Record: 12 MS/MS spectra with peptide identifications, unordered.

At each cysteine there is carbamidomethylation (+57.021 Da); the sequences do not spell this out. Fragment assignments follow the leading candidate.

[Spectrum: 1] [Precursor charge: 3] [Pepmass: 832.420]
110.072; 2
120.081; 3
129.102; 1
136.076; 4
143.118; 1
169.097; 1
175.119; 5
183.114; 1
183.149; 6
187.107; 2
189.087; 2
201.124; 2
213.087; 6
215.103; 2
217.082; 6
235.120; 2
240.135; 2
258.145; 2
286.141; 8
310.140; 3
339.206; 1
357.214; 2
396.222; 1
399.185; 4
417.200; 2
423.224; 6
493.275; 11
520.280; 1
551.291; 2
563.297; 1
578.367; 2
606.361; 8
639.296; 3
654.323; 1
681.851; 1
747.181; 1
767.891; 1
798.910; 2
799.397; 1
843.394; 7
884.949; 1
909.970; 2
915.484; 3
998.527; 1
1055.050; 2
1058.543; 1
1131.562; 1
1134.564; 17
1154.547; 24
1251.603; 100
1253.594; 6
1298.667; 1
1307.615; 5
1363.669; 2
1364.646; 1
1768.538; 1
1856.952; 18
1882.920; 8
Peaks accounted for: 175.119 -> y1 +R; 551.291 -> y4 +NYV; 843.394 -> y6 +YE; 1154.547 -> y9 +PDV; 1251.603 -> y10 +P; 1856.952 -> y16; 217.082 -> b2 +SE; 639.296 -> b6; 1131.562 -> b11; 189.087 -> a2; 286.141 -> a3; 187.107 -> DV-CO internal; 213.087 -> PD internal; 215.103 -> DV internal; 310.140 -> PDP internal; 396.222 -> PLAN internal; 423.224 -> PDPL internal; 493.275 -> PPLAN internal; 520.280 -> PDPLP internal; 606.361 -> PPLANI internal; 136.076 -> imm. Y
Possible identities: {"SEPDPLPPLANIPPDVYENYVR": "high, 90%"}
Elemental formula: C114H171N27O36
Cleavages seen: 8 of 21
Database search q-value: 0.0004

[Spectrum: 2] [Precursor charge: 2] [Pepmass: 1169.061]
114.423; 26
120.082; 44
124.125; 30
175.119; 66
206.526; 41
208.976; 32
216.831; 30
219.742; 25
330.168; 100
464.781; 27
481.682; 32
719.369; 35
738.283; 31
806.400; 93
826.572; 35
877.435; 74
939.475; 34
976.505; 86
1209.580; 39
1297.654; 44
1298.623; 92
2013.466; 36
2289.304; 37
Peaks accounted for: 175.119 -> y1 +R; 719.369 -> y7; 806.400 -> y8 +S; 877.435 -> y9 +A; 976.505 -> y10 +V; 330.168 -> b3 +TLD; 120.082 -> imm. F
Possible identities: {"TLDFFESSLSSFVASGEGSTLR": "high, 90%"}
Elemental formula: C103H157N25O37
Cleavages seen: 6 of 21
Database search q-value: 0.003

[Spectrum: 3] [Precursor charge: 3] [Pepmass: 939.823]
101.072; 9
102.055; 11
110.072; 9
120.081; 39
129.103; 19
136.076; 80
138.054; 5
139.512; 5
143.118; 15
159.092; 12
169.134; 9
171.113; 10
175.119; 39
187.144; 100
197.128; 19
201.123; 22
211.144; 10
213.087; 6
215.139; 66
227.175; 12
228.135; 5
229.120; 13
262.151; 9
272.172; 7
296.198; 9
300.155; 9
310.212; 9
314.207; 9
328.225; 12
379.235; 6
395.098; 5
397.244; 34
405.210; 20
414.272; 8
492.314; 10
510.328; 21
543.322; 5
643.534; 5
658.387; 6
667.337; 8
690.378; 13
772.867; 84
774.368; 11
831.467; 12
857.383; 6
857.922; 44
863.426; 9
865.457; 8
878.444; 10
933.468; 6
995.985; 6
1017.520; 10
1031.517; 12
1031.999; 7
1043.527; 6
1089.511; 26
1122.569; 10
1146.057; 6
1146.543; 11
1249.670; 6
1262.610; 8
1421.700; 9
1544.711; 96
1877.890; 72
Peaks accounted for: 175.119 -> y1 +R; 405.210 -> y3 +TE; 831.467 -> y7; 1017.520 -> y9 +AD; 1544.711 -> y14; 772.867 -> y14²⁺; 857.922 -> y16²⁺ +GL; 1877.890 -> y17 +Y; 995.985 -> y18²⁺ +L; 1031.517 -> y19²⁺ +A; 215.139 -> b2 +TI; 328.225 -> b3 +L; 197.128 -> b2-H2O; 310.212 -> b3-H2O; 397.244 -> b4-H2O; 510.328 -> b5-H2O; 187.144 -> a2; 143.118 -> GL-CO internal; 171.113 -> GL internal; 201.123 -> LS internal; 211.144 -> LP internal; 213.087 -> PD internal; 227.175 -> IL internal; 229.120 -> LD internal; 296.198 -> ILS-H2O internal; 300.155 -> LDA internal; 314.207 -> ILS internal; 102.055 -> imm. E; 136.076 -> imm. Y
Possible identities: {"TILSLLDALYGLPDADEADKNAITER": "high, 90%"}
Elemental formula: C123H201N31O44
Cleavages seen: 11 of 25
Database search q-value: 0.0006

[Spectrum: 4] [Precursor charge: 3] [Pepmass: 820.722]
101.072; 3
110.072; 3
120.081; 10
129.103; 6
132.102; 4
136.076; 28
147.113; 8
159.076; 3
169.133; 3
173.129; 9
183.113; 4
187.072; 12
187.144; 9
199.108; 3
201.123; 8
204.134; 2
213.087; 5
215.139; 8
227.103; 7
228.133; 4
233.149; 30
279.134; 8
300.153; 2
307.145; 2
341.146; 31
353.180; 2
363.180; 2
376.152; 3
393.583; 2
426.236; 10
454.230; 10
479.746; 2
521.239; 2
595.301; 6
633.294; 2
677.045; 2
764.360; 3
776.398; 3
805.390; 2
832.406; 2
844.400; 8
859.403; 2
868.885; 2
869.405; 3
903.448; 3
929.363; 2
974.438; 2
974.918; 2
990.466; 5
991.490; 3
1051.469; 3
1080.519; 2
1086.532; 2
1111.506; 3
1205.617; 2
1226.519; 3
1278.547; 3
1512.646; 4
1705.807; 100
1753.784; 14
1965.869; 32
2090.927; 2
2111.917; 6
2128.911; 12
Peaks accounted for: 132.102 -> y1 +L; 233.149 -> y2 +T; 929.363 -> b8; 1278.547 -> b11 +VSY; 1512.646 -> b13 +PH; 1753.784 -> b15 +QL; 1965.869 -> b17 +PD; 2128.911 -> b18 +Y; 215.139 -> y2-H2O; 868.885 -> b15-NH3²⁺; 974.438 -> b17-H2O²⁺; 974.918 -> b17-NH3²⁺; 2111.917 -> b18-NH3; 363.180 -> PHQ internal; 376.152 -> PDY internal; 454.230 -> QLPD internal; 101.072 -> imm. Q; 110.072 -> imm. H; 120.081 -> imm. F; 136.076 -> imm. Y
Possible identities: {"ENFDHSAQVSYPHQLPDYVTL": "high, 90%"}
Elemental formula: C111H158N28O36
Cleavages seen: 8 of 20
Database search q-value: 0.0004

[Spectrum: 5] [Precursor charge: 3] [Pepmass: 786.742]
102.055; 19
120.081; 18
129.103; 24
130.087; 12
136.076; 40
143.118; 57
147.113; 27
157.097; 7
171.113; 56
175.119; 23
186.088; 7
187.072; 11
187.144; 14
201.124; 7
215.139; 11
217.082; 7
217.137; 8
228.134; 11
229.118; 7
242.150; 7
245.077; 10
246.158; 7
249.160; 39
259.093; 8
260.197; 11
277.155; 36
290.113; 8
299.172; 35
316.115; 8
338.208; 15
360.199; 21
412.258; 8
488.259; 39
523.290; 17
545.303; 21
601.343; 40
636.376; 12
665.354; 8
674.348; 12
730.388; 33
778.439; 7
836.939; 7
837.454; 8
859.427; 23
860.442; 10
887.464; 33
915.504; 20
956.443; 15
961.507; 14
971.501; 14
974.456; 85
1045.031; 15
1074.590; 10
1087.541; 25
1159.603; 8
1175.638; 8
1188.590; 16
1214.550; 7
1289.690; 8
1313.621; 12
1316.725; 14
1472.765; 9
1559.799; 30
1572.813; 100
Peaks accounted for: 147.113 -> y1 +K; 665.354 -> y5; 778.439 -> y6 +L; 915.504 -> y7 +H; 1472.765 -> y12; 1559.799 -> y13 +S; 836.939 -> y14²⁺ +L; 887.464 -> y15²⁺ +T; 1045.031 -> y18²⁺ +GEE; 171.113 -> b2 +AV; 129.103 -> y1-H2O; 130.087 -> y1-NH3; 143.118 -> a2; 316.115 -> GEE internal; 102.055 -> imm. E; 120.081 -> imm. F
Possible identities: {"AVVGEETLSSEDLLHLEFLEK": "very high, 98%"}
Elemental formula: C105H168N24O37
Cleavages seen: 10 of 20
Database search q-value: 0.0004

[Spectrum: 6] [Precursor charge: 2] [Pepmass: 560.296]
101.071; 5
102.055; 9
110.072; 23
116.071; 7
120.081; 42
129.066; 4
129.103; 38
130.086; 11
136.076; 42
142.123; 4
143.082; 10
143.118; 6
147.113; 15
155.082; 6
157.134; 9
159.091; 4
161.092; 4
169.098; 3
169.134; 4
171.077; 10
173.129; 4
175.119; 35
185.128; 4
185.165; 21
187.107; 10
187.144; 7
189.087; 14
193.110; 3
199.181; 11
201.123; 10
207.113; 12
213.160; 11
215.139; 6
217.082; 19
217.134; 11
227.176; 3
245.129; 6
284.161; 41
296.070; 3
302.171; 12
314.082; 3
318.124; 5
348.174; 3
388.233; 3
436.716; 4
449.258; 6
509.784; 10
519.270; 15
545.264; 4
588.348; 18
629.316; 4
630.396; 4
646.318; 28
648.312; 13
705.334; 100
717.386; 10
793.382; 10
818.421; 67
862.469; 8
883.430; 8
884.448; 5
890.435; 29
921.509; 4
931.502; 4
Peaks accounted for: 175.119 -> y1 +R; 519.270 -> y4 +AIC; 648.312 -> y5 +E; 705.334 -> y6 +G; 818.421 -> y7 +I; 931.502 -> y8 +I; 189.087 -> b2 +ST; 302.171 -> b3 +I; 318.124 -> y2-NH3; 171.077 -> b2-H2O; 284.161 -> b3-H2O; 161.092 -> a2; 102.055 -> imm. E
Possible identities: {"STIIGEAICR": "very high, 99%"}
Elemental formula: C46H82N14O16S
Cleavages seen: 6 of 9
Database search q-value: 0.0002

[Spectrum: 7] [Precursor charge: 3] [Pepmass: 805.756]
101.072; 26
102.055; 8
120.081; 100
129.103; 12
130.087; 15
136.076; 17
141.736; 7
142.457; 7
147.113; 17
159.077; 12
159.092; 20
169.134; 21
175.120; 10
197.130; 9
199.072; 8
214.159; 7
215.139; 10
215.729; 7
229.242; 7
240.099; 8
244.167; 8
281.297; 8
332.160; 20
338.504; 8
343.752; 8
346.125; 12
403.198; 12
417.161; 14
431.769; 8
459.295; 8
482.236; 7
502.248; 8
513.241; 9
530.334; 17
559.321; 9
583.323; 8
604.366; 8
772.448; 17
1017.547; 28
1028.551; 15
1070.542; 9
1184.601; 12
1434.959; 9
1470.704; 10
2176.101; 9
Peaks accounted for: 147.113 -> y1 +K; 459.295 -> y4 +ALQ; 530.334 -> y5 +A; 772.448 -> y7 +LE; 159.077 -> b2 +AS; 417.161 -> b4 +EE; 129.103 -> y1-H2O; 130.087 -> y1-NH3; 346.125 -> SEE internal; 101.072 -> imm. Q; 102.055 -> imm. E; 120.081 -> imm. F
Possible identities: {"ASEEIFNLQNLQQQLEAALQK": "high, 90%"}
Elemental formula: C105H171N29O36
Cleavages seen: 6 of 20
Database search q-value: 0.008

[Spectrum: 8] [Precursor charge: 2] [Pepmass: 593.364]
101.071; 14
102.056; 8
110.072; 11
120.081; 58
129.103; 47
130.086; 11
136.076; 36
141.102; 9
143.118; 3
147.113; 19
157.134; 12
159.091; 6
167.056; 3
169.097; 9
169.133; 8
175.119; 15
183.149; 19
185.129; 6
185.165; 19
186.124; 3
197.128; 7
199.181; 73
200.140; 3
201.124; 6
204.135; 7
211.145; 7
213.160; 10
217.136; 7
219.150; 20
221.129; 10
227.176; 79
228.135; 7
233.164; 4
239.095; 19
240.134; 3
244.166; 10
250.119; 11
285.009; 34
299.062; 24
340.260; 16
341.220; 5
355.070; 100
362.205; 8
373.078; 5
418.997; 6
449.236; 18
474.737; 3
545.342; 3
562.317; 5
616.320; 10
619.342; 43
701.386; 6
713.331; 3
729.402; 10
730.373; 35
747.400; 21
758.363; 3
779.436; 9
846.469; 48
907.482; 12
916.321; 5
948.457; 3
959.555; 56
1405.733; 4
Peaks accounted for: 147.113 -> y1 +K; 204.135 -> y2 +G; 362.205 -> y4 +GT; 449.236 -> y5 +S; 562.317 -> y6 +L; 619.342 -> y7 +G; 747.400 -> y8 +Q; 846.469 -> y9 +V; 959.555 -> y10 +I; 227.176 -> b2 +II; 340.260 -> b3 +I; 129.103 -> y1-H2O; 130.086 -> y1-NH3; 186.124 -> y2-H2O; 730.373 -> y8-NH3; 199.181 -> a2; 185.165 -> IV-CO internal; 200.140 -> VQ-CO internal; 201.124 -> LS internal; 213.160 -> IV internal; 228.135 -> VQ internal; 341.220 -> IVQ internal; 101.071 -> imm. Q
Possible identities: {"IIIVQGLSGTGK": "very high, 99%"}
Elemental formula: C53H96N14O16
Cleavages seen: 9 of 11
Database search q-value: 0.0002

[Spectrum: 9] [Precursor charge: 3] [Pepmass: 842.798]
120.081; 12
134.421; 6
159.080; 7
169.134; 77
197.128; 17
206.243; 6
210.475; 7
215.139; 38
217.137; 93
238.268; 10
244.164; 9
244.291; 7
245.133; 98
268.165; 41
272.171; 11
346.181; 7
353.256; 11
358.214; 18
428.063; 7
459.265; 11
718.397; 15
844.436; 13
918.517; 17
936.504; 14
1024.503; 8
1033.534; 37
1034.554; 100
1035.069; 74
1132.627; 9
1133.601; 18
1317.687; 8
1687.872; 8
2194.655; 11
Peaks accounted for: 272.171 -> y2 +PR; 718.397 -> y6; 918.517 -> y8 +TV; 1033.534 -> y9 +D; 1132.627 -> y10 +V; 1687.872 -> y16; 844.436 -> y16²⁺; 936.504 -> y18²⁺ +AI; 1034.554 -> y20²⁺ +PV; 245.133 -> b2 +LM; 358.214 -> b3 +L; 459.265 -> b4 +T; 217.137 -> a2; 169.134 -> PV-CO internal; 197.128 -> PV internal; 215.139 -> LT internal; 268.165 -> PVA internal; 346.181 -> MLT internal; 120.081 -> imm. F
Possible identities: {"LMLTPVAINEGAALVDTVFGNKPR": "high, 90%"}
Elemental formula: C113H188N30O33S
Cleavages seen: 10 of 23
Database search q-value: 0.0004

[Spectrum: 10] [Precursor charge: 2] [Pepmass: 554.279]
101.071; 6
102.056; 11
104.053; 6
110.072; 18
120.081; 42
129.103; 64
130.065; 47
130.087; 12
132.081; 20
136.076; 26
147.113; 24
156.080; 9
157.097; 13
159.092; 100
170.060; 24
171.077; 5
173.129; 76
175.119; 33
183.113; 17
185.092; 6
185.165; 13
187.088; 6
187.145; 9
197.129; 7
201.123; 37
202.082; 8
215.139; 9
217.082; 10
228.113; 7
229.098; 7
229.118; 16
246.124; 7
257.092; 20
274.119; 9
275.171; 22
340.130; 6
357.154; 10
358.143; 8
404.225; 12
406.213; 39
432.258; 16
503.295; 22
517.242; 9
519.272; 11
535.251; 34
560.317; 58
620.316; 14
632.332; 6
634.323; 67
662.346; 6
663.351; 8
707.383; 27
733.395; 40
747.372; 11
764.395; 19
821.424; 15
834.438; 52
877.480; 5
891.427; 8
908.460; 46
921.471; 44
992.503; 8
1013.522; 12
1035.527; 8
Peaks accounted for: 147.113 -> y1 +K; 275.171 -> y3 +GA; 406.213 -> y4 +M; 535.251 -> y5 +E; 634.323 -> y6 +V; 733.395 -> y7 +V; 834.438 -> y8 +T; 921.471 -> y9 +S; 274.119 -> b2 +WS; 129.103 -> y1-H2O; 130.087 -> y1-NH3; 201.123 -> y2-NH3; 517.242 -> y5-H2O; 357.154 -> b3-H2O; 246.124 -> a2; 102.056 -> imm. E; 104.053 -> imm. M; 159.092 -> imm. W
Possible identities: {"WSTVVEMGAK": "very high, 99%"}
Elemental formula: C49H78N12O15S
Cleavages seen: 8 of 9
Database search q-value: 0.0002

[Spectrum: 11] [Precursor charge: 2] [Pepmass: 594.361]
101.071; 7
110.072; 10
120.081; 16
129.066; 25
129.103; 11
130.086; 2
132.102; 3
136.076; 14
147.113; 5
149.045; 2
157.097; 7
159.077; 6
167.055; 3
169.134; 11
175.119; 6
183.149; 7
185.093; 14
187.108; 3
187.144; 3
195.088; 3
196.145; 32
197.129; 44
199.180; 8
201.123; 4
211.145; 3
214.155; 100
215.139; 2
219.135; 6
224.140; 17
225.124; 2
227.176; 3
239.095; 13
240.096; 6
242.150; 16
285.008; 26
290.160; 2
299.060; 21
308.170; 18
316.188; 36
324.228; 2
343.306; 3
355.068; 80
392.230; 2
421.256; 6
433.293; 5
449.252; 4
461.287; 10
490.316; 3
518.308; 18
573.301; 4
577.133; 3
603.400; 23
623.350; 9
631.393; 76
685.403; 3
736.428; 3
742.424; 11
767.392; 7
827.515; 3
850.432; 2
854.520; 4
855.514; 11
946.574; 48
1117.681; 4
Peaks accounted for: 132.102 -> y1 +L; 219.135 -> y2 +S; 316.188 -> y3 +P; 623.350 -> y6 +HGL; 946.574 -> y9 +PIL; 242.150 -> b2 +QI; 201.123 -> y2-H2O; 224.140 -> b2-H2O; 225.124 -> b2-NH3; 685.403 -> b6-NH3; 742.424 -> b7-NH3; 854.520 -> b8-H2O; 855.514 -> b8-NH3; 101.071 -> a1; 214.155 -> a2; 308.170 -> LHG internal; 324.228 -> IPI internal; 421.256 -> ILHG internal; 461.287 -> PILH internal; 518.308 -> PILHG internal; 631.393 -> PILHGL internal; 110.072 -> imm. H
Possible identities: {"QIPILHGLPSL": "very high, 99%"}
Elemental formula: C56H94N14O14
Cleavages seen: 5 of 10
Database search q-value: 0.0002

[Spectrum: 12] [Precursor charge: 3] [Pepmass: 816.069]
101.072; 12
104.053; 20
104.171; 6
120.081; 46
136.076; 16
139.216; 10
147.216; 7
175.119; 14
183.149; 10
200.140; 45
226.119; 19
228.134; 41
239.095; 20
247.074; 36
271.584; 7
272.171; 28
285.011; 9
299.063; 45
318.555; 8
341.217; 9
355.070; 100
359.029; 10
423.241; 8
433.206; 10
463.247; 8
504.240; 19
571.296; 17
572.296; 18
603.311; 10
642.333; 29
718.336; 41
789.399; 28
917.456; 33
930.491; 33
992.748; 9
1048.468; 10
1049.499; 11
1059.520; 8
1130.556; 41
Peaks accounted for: 175.119 -> y1 +R; 433.206 -> y3 +EE; 504.240 -> y4 +A; 603.311 -> y5 +V; 718.336 -> y6 +D; 930.491 -> y8 +LV; 1059.520 -> y9 +E; 1130.556 -> y10 +A; 228.134 -> b2 +NI; 341.217 -> b3 +L; 200.140 -> a2; 104.053 -> imm. M
Possible identities: {"NILNSVGTM[+15.9949]CPIAELVDVAEER": "high, 90%"}
Elemental formula: C102H172N28O37S2
Cleavages seen: 10 of 21
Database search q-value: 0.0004

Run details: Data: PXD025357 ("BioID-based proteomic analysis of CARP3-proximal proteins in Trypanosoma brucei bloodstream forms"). Source organism: Trypanosoma brucei. Cleavage enzyme: trypsin. Spectra were acquired on Q Exactive. Note that fragments of known charge are reported as if singly charged.